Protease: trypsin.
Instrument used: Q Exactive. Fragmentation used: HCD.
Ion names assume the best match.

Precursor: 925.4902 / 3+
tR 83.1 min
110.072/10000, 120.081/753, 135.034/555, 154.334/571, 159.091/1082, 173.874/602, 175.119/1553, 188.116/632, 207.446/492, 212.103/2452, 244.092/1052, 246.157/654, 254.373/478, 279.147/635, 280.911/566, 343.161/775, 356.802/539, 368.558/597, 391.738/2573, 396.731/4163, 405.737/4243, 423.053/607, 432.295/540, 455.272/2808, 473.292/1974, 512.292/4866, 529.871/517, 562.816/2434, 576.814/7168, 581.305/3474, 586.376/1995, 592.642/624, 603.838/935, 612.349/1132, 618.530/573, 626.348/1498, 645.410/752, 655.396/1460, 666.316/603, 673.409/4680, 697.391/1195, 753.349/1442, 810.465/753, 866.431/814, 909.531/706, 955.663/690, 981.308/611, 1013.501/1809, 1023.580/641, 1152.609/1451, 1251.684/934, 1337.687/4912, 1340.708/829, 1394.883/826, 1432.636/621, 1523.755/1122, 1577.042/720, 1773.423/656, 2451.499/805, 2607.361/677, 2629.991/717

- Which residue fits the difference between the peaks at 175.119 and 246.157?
  Difference 71.038, in line with alanine (A) (residue mass 71.037).

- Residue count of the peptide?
  The peptide has 23 residues.

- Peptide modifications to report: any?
  Yes, record a TMT 6/10/11-plex tag on the N-terminus.

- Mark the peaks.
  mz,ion
175.119,y1 +R
246.157,y2 +A
581.305,y5 +AYT
753.349,y7 +GD
866.431,y8 +L
1013.501,y9 +F
1337.687,y12 +PNL
1523.755,y13 +W
473.292,b3 +[TMT6plex]-AAT
586.376,b4 +L
673.409,b5 +S
810.465,b6 +H
405.737,b6²⁺
909.531,b7 +V
455.272,b7²⁺
1023.580,b8 +N
512.292,b8²⁺
1152.609,b9 +E
576.814,b9²⁺
1251.684,b10 +V
626.348,b10²⁺
655.396,b5-H2O
396.731,b6-H2O²⁺
645.410,a5
212.103,internal-PN
244.092,internal-NE
343.161,internal-VNE
110.072,imm H
120.081,imm F
159.091,imm W

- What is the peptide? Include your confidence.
  1) [TMT6plex]-AATLSHVNEVWPNLFLGDAYTAR 0.99

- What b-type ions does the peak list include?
  b3, b4, b5, b6, b7, b8, b9 and b10.